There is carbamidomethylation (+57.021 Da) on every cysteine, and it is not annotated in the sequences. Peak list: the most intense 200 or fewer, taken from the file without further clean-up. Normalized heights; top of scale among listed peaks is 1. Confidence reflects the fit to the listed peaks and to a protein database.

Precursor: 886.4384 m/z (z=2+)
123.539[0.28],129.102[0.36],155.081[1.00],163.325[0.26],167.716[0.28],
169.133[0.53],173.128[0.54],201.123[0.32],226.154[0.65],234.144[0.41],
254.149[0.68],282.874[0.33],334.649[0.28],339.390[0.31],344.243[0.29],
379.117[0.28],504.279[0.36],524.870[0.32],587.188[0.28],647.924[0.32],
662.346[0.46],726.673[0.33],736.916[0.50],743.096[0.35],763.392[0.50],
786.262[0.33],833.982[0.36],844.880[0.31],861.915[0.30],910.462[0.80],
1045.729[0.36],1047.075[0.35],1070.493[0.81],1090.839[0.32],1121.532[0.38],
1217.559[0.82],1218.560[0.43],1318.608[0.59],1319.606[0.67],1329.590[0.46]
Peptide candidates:
#1 SIGPVTFCFTGTGNVSK [very high]
Chemical formula: C78H122N20O25S; Error: +0.7 ppm; Matched intensity: 44%; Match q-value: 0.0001; From protein: Alpha-aminoadipic semialdehyde synthase, mitochondrial (AASS, A0A671V437); Location: 296-312; Taxon: Sparus aurata; Order not shown by the fragments: S1-I2, G3-V5, G11-T12, G13-V15, S16-K17
Peak assignments: 129.102 (y1-H2O), 173.128 (a2), 201.123 (b2), 234.144 (y2), 254.149 (internal GPV), 504.279 (y5), 662.346 (y7), 763.392 (y8), 910.462 (y9), 1070.493 (y10), 1217.559 (y11), 1218.560 (y11 M+1), 1318.608 (y12), 1319.606 (y12 M+1)

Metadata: The material is from Sparus aurata. Experimental condition: material: skin mucus; treatment: hypoxia. Enzyme used for proteolysis: trypsin. MS instrument: Q Exactive.